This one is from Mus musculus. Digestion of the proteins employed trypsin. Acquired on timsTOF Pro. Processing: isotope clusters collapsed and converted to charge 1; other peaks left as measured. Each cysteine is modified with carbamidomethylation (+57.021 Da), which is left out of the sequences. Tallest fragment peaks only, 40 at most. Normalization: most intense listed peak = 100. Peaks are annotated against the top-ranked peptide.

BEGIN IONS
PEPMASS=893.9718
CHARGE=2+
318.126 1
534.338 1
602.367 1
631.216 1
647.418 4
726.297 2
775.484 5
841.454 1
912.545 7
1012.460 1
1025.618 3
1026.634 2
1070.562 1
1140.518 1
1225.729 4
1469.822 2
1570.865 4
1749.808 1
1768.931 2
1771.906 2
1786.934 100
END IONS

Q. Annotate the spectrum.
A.
534.338: y(4)
647.418: y(5) +L
775.484: y(6) +Q
912.545: y(7) +H
1025.618: y(8) +L
1225.729: y(10) +SI
1469.822: y(12) +ED
1570.865: y(13) +T
318.126: b(3) +SET
1012.460: b(9)
1140.518: b(10) +Q
841.454: y(14)-H2O(2+)
631.216: b(6)-H2O
1786.934: precursor

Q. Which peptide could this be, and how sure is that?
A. SETEDSILHQLFIVR
Confidence: 99%
Alternatives: none in contention

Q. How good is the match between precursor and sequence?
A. m/z (calc) = 893.9703; error = +1.6 ppm.

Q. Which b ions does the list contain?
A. b3, b9 and b10.

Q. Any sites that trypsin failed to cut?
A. There are none.